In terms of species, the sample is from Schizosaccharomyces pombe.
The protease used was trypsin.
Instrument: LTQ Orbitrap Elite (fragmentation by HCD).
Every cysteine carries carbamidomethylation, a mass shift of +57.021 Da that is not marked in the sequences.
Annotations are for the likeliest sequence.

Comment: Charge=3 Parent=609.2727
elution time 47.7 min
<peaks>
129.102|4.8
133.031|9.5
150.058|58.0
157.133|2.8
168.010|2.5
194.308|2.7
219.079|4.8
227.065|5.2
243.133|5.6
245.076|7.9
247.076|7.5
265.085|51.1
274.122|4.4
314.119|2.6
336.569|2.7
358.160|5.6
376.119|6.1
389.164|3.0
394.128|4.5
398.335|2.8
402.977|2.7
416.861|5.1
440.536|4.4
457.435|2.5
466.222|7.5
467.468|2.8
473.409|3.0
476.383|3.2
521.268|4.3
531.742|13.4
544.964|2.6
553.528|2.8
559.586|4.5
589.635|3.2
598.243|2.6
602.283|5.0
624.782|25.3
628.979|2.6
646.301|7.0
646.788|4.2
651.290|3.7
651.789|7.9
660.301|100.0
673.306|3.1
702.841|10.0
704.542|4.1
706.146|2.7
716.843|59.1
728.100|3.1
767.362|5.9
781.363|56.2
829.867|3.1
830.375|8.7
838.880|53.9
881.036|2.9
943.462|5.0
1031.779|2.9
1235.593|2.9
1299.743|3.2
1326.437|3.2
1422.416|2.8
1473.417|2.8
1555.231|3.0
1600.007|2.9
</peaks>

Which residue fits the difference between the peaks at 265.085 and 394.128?
A gap of 129.043 fits glutamate (E), residue mass 129.043.

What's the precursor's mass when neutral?
It is 1824.796 Da, since (m/z − 1.00728) × 3 gives that value.

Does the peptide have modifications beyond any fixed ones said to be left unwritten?
The answer is no.

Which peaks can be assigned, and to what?
150.058 [y1 +M], 265.085 [y2 +D], 394.128 [y3 +E], 466.222 [b8++], 531.742 [b9++ +M], 624.782 [b10++ +W], 660.301 [b11++ +A], 716.843 [b12++ +I], 781.363 [b13++ +E], 838.880 [b14++ +D], 247.076 [y2-H2O], 376.119 [y3-H2O], 651.290 [b11-H2O++], 651.789 [b11-NH3++], 829.867 [b14-H2O++], 227.065 [internal ED-H2O], 243.133 [internal IE], 245.076 [internal ED], 358.160 [internal IED], 389.164 [internal MWA]

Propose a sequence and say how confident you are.
KAQEHEAHMWAIEDM (99%)

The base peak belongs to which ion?
The peak at m/z 660.301 is b11++: the first 11 residues (KAQEHEAHMWA), charge 2+.

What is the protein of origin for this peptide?
Pre-mRNA-splicing factor cwf26 (cwf26, O94417), residues 292 to 306.

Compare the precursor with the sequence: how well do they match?
With a calculated m/z of 609.2714, the error comes to +2.2 ppm.

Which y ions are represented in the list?
y1, y2 and y3.